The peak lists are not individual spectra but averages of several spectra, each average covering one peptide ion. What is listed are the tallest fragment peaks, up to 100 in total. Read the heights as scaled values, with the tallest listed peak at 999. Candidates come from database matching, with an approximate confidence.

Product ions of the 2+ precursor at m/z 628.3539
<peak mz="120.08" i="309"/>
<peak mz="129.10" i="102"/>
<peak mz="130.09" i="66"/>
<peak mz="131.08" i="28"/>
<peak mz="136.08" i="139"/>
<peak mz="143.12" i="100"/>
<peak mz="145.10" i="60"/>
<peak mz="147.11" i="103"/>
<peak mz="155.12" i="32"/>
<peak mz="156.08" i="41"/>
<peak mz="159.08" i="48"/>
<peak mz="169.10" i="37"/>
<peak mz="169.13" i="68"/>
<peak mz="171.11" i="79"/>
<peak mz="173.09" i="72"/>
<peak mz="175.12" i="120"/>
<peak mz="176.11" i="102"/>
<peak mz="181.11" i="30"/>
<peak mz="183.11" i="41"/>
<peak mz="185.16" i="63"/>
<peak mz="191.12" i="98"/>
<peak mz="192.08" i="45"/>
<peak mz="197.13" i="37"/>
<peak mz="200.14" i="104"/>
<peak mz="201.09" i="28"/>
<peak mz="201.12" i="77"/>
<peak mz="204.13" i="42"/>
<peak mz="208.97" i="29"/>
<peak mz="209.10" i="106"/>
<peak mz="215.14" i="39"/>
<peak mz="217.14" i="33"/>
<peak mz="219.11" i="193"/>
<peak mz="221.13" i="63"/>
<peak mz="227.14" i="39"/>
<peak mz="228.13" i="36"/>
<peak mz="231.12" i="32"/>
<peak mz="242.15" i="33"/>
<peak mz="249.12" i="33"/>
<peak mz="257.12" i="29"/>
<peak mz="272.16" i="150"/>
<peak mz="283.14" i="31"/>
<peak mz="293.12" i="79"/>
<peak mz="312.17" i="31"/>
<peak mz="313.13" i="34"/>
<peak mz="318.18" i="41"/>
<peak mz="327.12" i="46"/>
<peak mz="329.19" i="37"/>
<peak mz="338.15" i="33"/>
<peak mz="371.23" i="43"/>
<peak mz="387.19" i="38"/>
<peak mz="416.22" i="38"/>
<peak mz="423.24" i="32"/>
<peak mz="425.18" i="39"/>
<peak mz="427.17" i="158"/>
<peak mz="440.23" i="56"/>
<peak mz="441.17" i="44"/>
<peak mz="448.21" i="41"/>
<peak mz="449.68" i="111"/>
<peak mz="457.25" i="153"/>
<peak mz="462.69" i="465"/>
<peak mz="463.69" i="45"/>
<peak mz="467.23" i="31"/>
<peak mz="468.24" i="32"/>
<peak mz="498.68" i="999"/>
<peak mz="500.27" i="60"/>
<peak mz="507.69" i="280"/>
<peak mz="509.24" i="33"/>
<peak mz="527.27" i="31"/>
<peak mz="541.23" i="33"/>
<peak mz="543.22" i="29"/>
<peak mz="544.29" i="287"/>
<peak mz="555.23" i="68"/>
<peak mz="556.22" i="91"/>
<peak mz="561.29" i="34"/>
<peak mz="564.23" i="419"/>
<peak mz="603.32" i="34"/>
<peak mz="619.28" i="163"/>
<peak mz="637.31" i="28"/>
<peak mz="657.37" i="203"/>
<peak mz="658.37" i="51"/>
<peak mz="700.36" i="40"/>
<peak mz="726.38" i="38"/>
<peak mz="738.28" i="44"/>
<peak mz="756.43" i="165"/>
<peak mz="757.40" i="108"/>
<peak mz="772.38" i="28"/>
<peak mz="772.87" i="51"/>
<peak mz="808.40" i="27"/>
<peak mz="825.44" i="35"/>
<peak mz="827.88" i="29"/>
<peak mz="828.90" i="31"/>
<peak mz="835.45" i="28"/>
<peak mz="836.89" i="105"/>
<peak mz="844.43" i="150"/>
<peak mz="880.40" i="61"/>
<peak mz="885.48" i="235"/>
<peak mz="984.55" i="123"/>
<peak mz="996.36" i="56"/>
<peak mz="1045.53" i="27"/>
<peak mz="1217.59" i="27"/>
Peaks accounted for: 175.12 is y1; 457.25 is y4; 544.29 is y5; 657.37 is y6; 329.19 is y6²⁺; 756.43 is y7; 885.48 is y8; 984.55 is y9; 159.08 is b2; 272.16 is b3; 371.23 is b4; 500.27 is b5; 440.23 is y4-NH3; 527.27 is y5-NH3; 131.08 is a2; 658.37 is y6 M+1
Interpretation: SAIVEVLSPGQR (high, 99%)
Molecular formula: C54H94N16O18; Bonds covered: 8 of 11; Organism: Escherichia coli; Residues whose order the peaks leave open: S1-A2, P9-Q11

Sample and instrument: Species of origin: Escherichia coli. Fragmentation = HCD.